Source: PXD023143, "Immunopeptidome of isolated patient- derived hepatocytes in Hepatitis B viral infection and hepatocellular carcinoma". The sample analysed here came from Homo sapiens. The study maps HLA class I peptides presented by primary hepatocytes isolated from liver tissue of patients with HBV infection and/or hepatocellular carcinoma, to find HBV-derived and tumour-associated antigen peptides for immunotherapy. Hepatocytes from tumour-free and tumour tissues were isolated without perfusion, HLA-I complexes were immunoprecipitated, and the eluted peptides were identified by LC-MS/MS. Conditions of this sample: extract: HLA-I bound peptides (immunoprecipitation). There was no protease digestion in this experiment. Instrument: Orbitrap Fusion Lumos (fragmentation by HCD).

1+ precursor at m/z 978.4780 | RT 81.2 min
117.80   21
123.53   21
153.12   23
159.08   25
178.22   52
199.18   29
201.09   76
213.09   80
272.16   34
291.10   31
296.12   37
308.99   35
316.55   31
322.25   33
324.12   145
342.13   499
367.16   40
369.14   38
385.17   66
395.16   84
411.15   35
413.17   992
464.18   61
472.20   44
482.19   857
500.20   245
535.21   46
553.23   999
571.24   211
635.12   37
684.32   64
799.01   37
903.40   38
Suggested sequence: [-17.0265]-QTEASALLY
Confidence: 99%
Close rivals: none close
PTMs: cyclisation to pyroglutamate on the N-terminus
Formula: C44H67N9O16
Calculated monoisotopic mass: 977.4706 Da
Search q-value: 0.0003
Organism: Homo sapiens
Observed mass: 977.471 Da
Ion assignments: 159.08 -> internal AS | 201.09 -> internal EA | 213.09 -> b2 | 272.16 -> internal SAL | 342.13 -> b3 | 385.17 -> a4 | 395.16 -> b4-H2O | 413.17 -> b4 | 472.20 -> a5 | 482.19 -> b5-H2O | 500.20 -> b5 | 553.23 -> b6-H2O | 571.24 -> b6 | 684.32 -> b7